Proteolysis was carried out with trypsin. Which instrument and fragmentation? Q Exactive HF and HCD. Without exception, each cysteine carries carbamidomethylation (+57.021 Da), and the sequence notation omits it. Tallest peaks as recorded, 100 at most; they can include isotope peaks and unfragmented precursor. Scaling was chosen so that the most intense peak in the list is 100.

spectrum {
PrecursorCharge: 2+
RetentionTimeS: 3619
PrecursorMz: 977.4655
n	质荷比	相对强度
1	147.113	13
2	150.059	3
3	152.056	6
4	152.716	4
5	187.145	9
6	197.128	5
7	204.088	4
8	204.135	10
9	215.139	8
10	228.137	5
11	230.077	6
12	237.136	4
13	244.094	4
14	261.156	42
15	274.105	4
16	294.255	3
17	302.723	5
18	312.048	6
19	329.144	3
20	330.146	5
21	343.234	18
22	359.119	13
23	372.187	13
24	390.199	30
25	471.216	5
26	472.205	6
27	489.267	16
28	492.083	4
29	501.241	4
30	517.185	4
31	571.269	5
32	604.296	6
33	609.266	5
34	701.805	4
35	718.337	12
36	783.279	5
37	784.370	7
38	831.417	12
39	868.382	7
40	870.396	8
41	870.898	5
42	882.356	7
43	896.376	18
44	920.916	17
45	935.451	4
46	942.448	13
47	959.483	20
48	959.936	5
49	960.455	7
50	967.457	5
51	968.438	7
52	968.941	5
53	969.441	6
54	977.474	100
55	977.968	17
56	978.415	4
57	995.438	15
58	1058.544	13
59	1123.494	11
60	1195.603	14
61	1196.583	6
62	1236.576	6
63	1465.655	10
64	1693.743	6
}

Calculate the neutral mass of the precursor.
A neutral mass of 1952.916 Da follows from (m/z − 1.00728) × 2.

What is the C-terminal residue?
K (lysine).

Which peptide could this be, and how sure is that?
ITGDNEEHVQLNDVEGGK
Chance of being right: 99%
Not ruled out: none close

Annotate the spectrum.
y1 (147.113), a2 (187.145), b2-H2O (197.128), y2 (204.135), b2 (215.139), int(DN) (230.077), int(HV) (237.136), int(NE) (244.094), y3 (261.156), int(TGD) (274.105), int(NDV) (329.144), int(DNE) (359.119), y4-H2O (372.187), y4 (390.199), int(QLND) (471.216), y5 (489.267), y6 (604.296), y7 (718.337), y14++ (784.370), y8 (831.417), a8 (868.382), y16++ (870.396), y16++ M+1 (870.898), b8 (896.376), y17++ (920.916), y9-NH3 (942.448), y9 (959.483), b9 (995.438), y10 (1058.544), b10 (1123.494), y11 (1195.603), b11 (1236.576), b13 (1465.655), b15 (1693.743)

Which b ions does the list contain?
b2, b8, b9, b10, b11, b13 and b15.

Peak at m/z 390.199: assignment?
m/z: 390.199 | Ion: y4 | Description: the last 4 residues (EGGK), charge 1+

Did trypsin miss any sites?
None present.

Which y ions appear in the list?
y1, y2, y3, y4, y5, y6, y7, y8, y9, y10, y11, y14, y16 and y17.